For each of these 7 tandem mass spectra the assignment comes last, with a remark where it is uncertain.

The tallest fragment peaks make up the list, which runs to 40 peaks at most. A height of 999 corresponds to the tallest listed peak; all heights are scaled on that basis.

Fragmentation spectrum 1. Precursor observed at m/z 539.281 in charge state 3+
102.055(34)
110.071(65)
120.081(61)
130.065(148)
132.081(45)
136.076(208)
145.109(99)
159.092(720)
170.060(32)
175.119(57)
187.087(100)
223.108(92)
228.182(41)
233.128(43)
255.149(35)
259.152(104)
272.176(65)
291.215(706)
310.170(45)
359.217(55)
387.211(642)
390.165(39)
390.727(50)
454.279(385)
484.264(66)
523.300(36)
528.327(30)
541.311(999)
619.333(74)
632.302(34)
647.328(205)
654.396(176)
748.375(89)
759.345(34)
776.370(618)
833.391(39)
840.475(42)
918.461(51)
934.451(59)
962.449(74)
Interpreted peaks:
291.215: y1 +K(itraq4)
454.279: y2 +Y
541.311: y3 +S
654.396: y4 +I
840.475: y5 +W
259.152: b1 +(itraq4)-N
387.211: b2 +Q
484.264: b3 +P
647.328: b4 +Y
776.370: b5 +E
962.449: b6 +W
523.300: y3-H2O
759.345: b5-NH3
359.217: a2
619.333: a4
748.375: a5
934.451: a6
390.165: internal PYE
102.055: immonium E
136.076: immonium Y
159.092: immonium W
145.109: cleaved tag
Ranked matches:
  (itraq4)-NQPYEWISYK(itraq4) | 0.99
Mods: an iTRAQ 4-plex tag on the N-terminus and an iTRAQ 4-plex tag on K10; Molecular formula: C71[13C]6H110N16[15N]2O20; Theoretical neutral mass: 1614.8286 Da; Protein: Long-chain-fatty-acid--CoA ligase 1 (Acsl1, P41216); Neutral mass: 1614.821 Da; Peptide ends: one end was not made by the enzyme

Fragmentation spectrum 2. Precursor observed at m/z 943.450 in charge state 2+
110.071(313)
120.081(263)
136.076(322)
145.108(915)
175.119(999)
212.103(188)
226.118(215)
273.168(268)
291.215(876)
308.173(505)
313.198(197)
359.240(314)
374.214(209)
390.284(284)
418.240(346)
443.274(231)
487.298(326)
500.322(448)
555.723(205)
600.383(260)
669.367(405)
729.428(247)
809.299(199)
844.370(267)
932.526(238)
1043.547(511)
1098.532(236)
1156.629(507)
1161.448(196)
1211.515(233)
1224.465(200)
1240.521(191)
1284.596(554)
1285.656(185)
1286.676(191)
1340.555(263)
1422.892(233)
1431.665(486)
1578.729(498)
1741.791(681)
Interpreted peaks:
291.215: y1 +K(itraq4)
390.284: y2 +V
669.367: y4 +E(na)Q
1098.532: y7 +NWE
1284.596: y9 +GE
1431.665: y10 +F
1578.729: y11 +F
308.173: b1 +(itraq4)-Y
120.081: immonium F
136.076: immonium Y
145.108: cleaved tag
Ranked matches:
  (itraq4)-YFFGENWEEQVK(itraq4) + a sodium ion in place of a proton (+21.982 Da) (site open) | 0.90
Protein: Heme oxygenase 2 (Hmox2, O70252); Neutral mass: 1884.885 Da

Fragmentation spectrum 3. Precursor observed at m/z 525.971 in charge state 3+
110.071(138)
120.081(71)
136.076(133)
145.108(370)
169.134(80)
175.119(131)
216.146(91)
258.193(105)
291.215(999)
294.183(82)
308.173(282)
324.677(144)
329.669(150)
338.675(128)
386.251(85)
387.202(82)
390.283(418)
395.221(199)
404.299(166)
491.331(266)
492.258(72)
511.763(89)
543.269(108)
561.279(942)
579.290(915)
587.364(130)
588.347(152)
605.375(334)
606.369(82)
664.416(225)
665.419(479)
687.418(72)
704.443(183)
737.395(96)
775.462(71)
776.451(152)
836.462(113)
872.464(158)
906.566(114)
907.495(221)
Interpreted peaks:
291.215: y1 +K(itraq4)
390.283: y2 +V
491.331: y3 +T
605.375: y4 +N
704.443: y5 +V
308.173: b1 +(itraq4)-Y
492.258: b3 +PS
579.290: b4 +S
872.464: b7 +PPV
587.364: y4-H2O
588.347: y4-NH3
294.183: y4-H2O 2+
687.418: y5-NH3
561.279: b4-H2O
136.076: immonium Y
145.108: cleaved tag
Ranked matches:
  (itraq4)-YPSSPPVVNTVK(itraq4) | 0.99
Mods: an iTRAQ 4-plex tag on the N-terminus and an iTRAQ 4-plex tag on K12; Molecular formula: C67[13C]6H118N16[15N]2O20; Theoretical neutral mass: 1574.8912 Da; Protein: Carboxylesterase 1D (Ces1d, Q8VCT4); Neutral mass: 1574.891 Da; Peptide ends: one end was not made by the enzyme

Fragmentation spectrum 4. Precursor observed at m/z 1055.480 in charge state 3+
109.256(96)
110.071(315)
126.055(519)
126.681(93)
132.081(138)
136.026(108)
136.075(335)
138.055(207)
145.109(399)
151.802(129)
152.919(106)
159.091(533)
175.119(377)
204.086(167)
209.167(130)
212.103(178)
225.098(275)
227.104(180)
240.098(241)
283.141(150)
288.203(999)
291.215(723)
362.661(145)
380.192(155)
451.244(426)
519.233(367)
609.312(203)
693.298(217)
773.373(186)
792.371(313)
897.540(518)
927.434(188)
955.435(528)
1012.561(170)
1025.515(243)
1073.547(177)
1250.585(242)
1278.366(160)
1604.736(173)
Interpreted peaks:
291.215: y1 +K(itraq4)
451.244: y2 +C(cam)
609.312: y4 +SA
1025.515: y8
519.233: b3 +(itraq4)-VC(cam)N(deam)
693.298: b5 +SS
792.371: b6 +V
955.435: b7 +Y
927.434: a7
136.075: immonium Y
159.091: immonium W
145.109: cleaved tag
Ranked matches:
  (itraq4)-VC(cam)N(deam)SSVYLWPNSDANTGELTDSSAC(cam)K(itraq4) | 0.90
Mods: an iTRAQ 4-plex tag on the N-terminus, carbamidomethylation on C2, deamidation on N3, carbamidomethylation on C25 and an iTRAQ 4-plex tag on K26; Molecular formula: C127[13C]6H206N34[15N]2O49S2; Theoretical neutral mass: 3163.4318 Da; Protein: Ufm1-specific protease 2 (Ufsp2, Q99K23); Neutral mass: 3163.418 Da

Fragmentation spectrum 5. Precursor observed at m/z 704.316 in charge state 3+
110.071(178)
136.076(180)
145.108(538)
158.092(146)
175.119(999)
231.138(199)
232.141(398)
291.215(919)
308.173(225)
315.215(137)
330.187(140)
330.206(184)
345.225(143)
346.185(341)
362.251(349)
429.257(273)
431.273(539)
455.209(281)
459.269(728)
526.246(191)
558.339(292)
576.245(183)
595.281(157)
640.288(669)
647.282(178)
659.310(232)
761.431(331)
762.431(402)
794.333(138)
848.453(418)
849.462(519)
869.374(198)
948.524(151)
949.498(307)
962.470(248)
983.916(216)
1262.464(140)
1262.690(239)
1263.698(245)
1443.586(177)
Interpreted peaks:
175.119: y1 +R
794.333: y6
1443.586: y11
595.281: b8 2+
659.310: b9 2+ +Q
158.092: y1-NH3
110.071: immonium H
136.076: immonium Y
145.108: cleaved tag
Ranked matches:
  (itraq4)-TEHRPC(cam)TYQLC(cam)AC(cam)N(deam)R | 0.70
Neutral mass: 2109.926 Da

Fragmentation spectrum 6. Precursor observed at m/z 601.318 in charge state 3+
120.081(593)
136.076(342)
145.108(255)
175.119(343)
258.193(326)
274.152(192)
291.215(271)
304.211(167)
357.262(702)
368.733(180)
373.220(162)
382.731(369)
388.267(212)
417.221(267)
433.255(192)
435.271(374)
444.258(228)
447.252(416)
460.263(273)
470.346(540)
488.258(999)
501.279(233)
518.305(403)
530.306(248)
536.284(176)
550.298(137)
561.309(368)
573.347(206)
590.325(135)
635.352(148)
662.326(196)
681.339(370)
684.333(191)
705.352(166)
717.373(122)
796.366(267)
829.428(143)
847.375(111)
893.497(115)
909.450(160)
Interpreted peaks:
175.119: y1 +R
435.271: y3 +LF
550.298: y4 +D
681.339: y5 +M
796.366: y6 +N(deam)
909.450: y7 +L
382.731: b4 2+
893.497: b5 +E
447.252: b5 2+
561.309: b7 2+ +LN(deam)
120.081: immonium F
145.108: cleaved tag
Ranked matches:
  (itraq4)-AK(itraq4)FEELN(deam)MDLFR | 0.99
Mods: an iTRAQ 4-plex tag on the N-terminus, an iTRAQ 4-plex tag on K2 and deamidation on N7; Molecular formula: C76[13C]6H128N18[15N]2O23S; Theoretical neutral mass: 1800.9324 Da; Protein: Endoplasmic reticulum chaperone BiP (Hspa5, P20029); Neutral mass: 1800.932 Da

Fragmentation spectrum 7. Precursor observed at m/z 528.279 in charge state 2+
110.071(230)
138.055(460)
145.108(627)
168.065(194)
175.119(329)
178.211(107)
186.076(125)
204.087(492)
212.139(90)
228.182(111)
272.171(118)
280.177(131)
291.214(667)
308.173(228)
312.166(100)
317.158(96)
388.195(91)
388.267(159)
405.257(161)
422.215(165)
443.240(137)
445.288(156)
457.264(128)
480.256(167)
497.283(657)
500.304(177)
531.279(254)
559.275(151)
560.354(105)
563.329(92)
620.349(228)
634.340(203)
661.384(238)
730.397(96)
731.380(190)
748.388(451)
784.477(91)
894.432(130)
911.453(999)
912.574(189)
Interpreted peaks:
175.119: y1 +R
272.171: y2 +P
497.283: y5 +PAG
634.340: y6 +H
748.388: y7 +N
308.173: b1 +(itraq4)-Y
422.215: b2 +N
559.275: b3 +H
312.166: y3-NH3
480.256: y5-NH3
280.177: a1
531.279: a3
110.071: immonium H
145.108: cleaved tag
Ranked matches:
  (itraq4)-YNHPAGPR | 0.98
Mods: an iTRAQ 4-plex tag on the N-terminus; Molecular formula: C44[13C]3H70N15[15N]O12; Theoretical neutral mass: 1054.5430 Da; Protein: Mitochondrial pyruvate carrier 2 (Mpc2, Q9D023); Neutral mass: 1054.543 Da; Peptide ends: one end was not made by the enzyme

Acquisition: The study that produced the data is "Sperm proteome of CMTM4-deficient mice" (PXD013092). The analysed material came from Mus musculus. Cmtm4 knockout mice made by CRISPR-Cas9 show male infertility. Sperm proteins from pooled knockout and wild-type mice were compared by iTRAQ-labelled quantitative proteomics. Experimental condition: material: sperm; itraq mix: Cmtm4 knockout and wild type. Cleaved with trypsin. Acquisition was done on Q Exactive.